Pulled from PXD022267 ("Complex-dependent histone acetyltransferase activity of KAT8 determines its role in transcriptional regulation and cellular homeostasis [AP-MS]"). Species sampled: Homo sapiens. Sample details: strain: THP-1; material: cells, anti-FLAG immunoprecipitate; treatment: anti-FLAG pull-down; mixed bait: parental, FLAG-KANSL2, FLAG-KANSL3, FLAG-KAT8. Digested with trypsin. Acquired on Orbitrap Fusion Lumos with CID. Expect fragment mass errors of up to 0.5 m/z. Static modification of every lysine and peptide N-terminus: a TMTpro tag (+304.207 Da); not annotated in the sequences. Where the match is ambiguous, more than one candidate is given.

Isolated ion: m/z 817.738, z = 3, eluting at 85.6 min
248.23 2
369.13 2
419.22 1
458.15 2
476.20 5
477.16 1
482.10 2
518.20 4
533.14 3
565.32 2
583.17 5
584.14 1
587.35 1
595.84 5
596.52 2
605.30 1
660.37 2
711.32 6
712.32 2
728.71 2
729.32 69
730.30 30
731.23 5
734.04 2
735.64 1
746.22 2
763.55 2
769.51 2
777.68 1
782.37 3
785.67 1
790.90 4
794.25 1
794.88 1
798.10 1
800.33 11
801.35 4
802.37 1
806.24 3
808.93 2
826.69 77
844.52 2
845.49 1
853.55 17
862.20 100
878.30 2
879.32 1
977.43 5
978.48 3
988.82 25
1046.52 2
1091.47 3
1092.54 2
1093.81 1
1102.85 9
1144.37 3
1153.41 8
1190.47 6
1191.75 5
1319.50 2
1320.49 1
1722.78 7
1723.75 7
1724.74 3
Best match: NVSTGDVNVEM(ox)NAAPGVDLTQ, 0.99
Molecular formula: C95[13C]7H168N26[15N]2O39S
Theoretical neutral mass: 2450.1920 Da
Cleavages seen: 14 of 20
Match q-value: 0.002
Species: Homo sapiens
Measured neutral mass: 2450.192 Da
Peak assignments: b14^2+ at 862.20, b13^2+ at 826.69, y7 at 729.32, y7 isotope at 730.30, b17^2+ at 988.82, y8 at 800.33, b19^2+ at 1102.85, b20^2+ at 1153.41, b14 isotope at 1723.75, b14 at 1722.78, b9 at 1190.47, y7-H2O at 711.32, b7 at 977.43, b9^2+ at 595.84, y4 at 476.20, y8 isotope at 801.35, b12^2+ at 790.90, b2 at 518.20, b7 isotope at 978.48, b8 at 1091.47, b11^2+ at 734.04, y4-H2O at 458.15, b10 at 1319.50, b8 isotope at 1092.54, b1 at 419.22, b3 at 605.30, b10 isotope at 1320.49, y4 isotope at 477.16